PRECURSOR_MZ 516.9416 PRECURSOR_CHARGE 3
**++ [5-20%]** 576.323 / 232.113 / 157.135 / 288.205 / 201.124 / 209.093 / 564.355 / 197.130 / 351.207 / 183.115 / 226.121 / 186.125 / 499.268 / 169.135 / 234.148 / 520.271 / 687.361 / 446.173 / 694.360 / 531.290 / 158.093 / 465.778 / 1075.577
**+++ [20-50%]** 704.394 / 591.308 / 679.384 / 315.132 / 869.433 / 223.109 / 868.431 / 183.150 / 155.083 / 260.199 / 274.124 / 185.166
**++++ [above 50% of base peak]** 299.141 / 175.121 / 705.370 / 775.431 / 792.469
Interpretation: LC(+57.02)VTSNVALAK(+57.02)C(+57.02)R
Confidence: probable
PTMs: carbamidomethylation on C2, carbamidomethylation on K11 and carbamidomethylation on C12; Molecular formula: C63H113N21O20S2; Theoretical neutral mass: 1547.7912 Da; Precursor error: +7.6 ppm; Cleavages seen: 7 of 12; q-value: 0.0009; Organism: Bombyx mori; Measured neutral mass: 1547.803 Da; Residues the ladder does not order: L1-C2, V3-T4, S5-V7, K11-C12
Fragment assignments:
158.093,y1-NH3+
175.121,y1+
274.124,b2+
520.271,y3+
591.308,y4+
687.361,y5-NH3+
704.394,y5+
775.431,y6+
1075.577,y9+

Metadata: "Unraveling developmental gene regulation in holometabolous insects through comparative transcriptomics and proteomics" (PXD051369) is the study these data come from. The sample comes from Bombyx mori. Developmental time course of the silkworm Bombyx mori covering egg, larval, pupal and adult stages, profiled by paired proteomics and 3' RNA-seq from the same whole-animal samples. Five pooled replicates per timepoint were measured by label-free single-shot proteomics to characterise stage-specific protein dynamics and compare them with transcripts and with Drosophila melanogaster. Sample details: material: whole animal; time: egg, freshly laid (white); stage: egg. Digest: trypsin. The instrument in this experiment was Orbitrap Exploris 480; ions were fragmented by HCD.